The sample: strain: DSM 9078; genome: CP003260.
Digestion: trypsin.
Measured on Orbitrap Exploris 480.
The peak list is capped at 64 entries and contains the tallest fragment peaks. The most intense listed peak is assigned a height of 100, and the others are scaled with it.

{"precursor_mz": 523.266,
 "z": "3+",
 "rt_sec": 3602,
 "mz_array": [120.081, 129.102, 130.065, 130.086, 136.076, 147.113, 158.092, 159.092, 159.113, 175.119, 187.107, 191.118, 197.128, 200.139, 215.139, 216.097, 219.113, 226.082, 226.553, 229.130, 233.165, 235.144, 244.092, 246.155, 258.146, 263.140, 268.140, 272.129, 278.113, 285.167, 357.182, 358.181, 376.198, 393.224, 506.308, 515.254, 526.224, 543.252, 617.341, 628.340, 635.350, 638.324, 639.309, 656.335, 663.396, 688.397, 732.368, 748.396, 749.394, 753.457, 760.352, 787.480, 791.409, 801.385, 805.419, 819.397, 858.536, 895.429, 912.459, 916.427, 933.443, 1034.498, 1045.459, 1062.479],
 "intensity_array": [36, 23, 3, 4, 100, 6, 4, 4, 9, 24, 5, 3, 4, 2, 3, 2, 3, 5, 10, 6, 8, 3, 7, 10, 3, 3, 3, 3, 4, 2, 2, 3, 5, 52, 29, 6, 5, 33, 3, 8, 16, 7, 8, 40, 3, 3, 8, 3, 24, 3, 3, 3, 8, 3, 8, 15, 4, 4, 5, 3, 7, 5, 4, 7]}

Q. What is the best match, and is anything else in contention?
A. QREELYNEIFAR
Reliability: 99%

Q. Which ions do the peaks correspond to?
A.
m/z 175.12: y1
m/z 246.16: y2
m/z 393.22: y3
m/z 506.31: y4
m/z 635.35: y5
m/z 749.39: y6
m/z 912.46: y7
m/z 285.17: b2
m/z 543.25: b4
m/z 272.13: b4^2
m/z 656.34: b5
m/z 819.40: b6
m/z 933.44: b7
m/z 1062.48: b8
m/z 158.09: y1-17
m/z 229.13: y2-17
m/z 376.20: y3-17
m/z 617.34: y5-18
m/z 732.37: y6-17
m/z 895.43: y7-17
m/z 268.14: b2-17
m/z 526.22: b4-17
m/z 638.32: b5-18
m/z 639.31: b5-17
m/z 801.39: b6-18
m/z 1045.46: b8-17
m/z 515.25: a4
m/z 628.34: a5
m/z 791.41: a6
m/z 191.12: int. FA-28
m/z 216.10: int. NE-28
m/z 219.11: int. FA
m/z 226.08: int. NE-18
m/z 244.09: int. NE
m/z 278.11: int. YN
m/z 120.08: immonium F
m/z 136.08: immonium Y

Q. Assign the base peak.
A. What appears at m/z 136.076 is immonium Y, namely the immonium ion of tyrosine.

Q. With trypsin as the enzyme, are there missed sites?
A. The peptide has 1, after R2.